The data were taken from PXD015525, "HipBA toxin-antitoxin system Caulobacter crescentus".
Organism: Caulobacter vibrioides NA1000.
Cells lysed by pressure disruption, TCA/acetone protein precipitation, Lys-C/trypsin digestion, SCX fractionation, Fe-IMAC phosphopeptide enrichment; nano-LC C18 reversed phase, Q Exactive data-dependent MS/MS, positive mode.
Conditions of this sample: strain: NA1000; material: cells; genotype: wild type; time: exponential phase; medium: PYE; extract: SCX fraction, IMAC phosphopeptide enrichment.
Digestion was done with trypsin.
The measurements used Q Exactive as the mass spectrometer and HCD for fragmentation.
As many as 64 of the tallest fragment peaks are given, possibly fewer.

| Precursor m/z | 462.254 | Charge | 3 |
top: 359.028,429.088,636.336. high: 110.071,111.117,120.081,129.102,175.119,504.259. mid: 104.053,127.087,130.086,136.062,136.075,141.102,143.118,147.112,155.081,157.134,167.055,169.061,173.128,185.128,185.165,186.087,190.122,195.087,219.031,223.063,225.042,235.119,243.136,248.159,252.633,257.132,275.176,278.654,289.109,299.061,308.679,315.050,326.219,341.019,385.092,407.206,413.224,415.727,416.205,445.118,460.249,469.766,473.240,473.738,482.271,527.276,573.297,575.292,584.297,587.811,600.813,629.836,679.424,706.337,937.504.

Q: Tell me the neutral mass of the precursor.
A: 1383.740 Da, calculated as (m/z − 1.00728) × 3.

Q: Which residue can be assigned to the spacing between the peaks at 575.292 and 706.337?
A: Spacing 131.045 -> methionine (M), residue mass 131.040.

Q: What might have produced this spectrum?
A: LPNRVVMAPMTR, probability 90%

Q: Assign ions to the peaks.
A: 104.053 -> Imm-M, 175.119 -> y1, 252.633 -> y4++, 407.206 -> y3, 504.259 -> y4, 575.292 -> y5, 587.811 -> y10++, 636.336 -> y11++, 679.424 -> b6, 706.337 -> y6

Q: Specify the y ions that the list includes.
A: y1, y3, y4, y5, y6, y10 and y11.

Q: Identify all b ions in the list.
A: b6.

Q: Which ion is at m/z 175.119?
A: That's y1 at m/z 175.119, in other words the last residue (R), charge 1+.